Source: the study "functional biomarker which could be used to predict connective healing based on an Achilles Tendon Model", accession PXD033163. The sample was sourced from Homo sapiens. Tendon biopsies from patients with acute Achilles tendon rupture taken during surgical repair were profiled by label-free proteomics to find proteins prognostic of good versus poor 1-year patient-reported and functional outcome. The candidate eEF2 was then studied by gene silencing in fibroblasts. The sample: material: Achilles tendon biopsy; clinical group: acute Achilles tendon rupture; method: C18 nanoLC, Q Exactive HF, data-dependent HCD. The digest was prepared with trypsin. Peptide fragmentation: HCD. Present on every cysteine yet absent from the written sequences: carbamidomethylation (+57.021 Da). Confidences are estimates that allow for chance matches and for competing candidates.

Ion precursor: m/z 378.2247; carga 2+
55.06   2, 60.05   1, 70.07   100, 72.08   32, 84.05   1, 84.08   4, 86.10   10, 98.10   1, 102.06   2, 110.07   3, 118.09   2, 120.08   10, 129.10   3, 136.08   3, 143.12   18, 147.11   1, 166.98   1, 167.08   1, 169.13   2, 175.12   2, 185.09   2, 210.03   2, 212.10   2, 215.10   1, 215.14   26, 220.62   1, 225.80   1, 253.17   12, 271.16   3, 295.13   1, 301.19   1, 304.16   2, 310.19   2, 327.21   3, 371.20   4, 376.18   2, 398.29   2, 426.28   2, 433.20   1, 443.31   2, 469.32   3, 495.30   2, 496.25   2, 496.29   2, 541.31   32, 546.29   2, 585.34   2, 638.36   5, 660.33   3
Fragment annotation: y1 (147.11) | y3 (371.20) | y5 (541.31) | y5++ (271.16) | b2 (215.14) | y1-H2O (129.10) | imm S (60.05) | imm K-NH3 (84.08) | imm L/I (86.10) | imm H (110.07)
Match: LTLGHSK, likely, 65%